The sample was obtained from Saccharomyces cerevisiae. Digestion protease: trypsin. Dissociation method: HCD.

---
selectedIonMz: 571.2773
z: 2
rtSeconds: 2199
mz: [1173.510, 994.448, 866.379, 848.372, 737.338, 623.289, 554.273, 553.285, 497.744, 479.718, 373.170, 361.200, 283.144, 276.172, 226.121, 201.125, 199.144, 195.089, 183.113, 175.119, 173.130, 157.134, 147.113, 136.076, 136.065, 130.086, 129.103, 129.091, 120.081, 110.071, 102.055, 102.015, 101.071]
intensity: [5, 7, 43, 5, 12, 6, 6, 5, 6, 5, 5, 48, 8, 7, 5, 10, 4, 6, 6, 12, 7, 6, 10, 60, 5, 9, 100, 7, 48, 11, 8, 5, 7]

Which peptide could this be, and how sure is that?
  FKENFDWR (0.99)

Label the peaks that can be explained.
175.119 [y1] | 361.200 [y2] | 623.289 [y4] | 737.338 [y5] | 866.379 [y6] | 497.744 [y7 2+] | 276.172 [b2] | 848.372 [y6-H2O] | 102.055 [immonium E] | 120.081 [immonium F]